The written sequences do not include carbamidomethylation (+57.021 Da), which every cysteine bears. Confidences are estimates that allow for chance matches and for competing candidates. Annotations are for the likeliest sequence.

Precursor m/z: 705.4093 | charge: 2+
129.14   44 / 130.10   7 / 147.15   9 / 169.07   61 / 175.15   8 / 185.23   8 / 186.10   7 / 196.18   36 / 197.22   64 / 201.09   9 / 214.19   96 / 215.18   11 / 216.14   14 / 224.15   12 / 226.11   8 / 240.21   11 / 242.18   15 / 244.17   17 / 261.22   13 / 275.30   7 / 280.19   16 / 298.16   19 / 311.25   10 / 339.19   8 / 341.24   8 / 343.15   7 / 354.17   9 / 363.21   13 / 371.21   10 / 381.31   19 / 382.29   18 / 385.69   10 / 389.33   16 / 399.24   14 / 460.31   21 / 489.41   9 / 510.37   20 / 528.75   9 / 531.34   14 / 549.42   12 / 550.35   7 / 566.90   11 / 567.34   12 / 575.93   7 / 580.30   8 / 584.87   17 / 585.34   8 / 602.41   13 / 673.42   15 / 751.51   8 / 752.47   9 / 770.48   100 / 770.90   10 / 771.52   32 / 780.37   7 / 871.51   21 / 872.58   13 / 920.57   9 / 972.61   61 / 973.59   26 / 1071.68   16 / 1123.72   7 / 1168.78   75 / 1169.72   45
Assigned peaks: y1-H2O = 129.14; y1 = 147.15; a2 = 214.19; b2-H2O = 224.15; b2 = 242.18; y3-NH3 = 244.17; y3 = 261.22; a3 = 311.25; b3 = 339.19; y4-H2O = 371.21; y9++ = 385.69; y4 = 389.33; y5 = 460.31; y6 = 531.34; y13++ = 584.87; y7-NH3 = 585.34; y7 = 602.41; y8 = 673.42; y9-H2O = 752.47; y9 = 770.48; y10 = 871.51; y10 13C = 872.58; y11 = 972.61; y11 13C = 973.59; y12 = 1071.68; y13 = 1168.78; y13 13C = 1169.72
Proposed sequence: QIPVTTPAAAAKGGK [99%]
Mods: none
Elemental formula: C62H108N18O19
Precursor error: +0.2 ppm
Taxon: Chlamydomonas reinhardtii

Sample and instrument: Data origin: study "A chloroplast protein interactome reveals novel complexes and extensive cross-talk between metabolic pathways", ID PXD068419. Species of origin: Chlamydomonas reinhardtii. Conditions of this sample: material: cells; genotype: expressing Venus-3xFLAG-tagged chloroplast protein; treatment: anti-FLAG affinity purification; medium: TP medium, air bubbling, 150 umol photons m-2 s-1 light; extract: FLAG pull-down eluate, in-gel tryptic digest. enzyme=trypsin. Recorded on Orbitrap Fusion Lumos. MS2 resolution: low (0.5 m/z tolerance).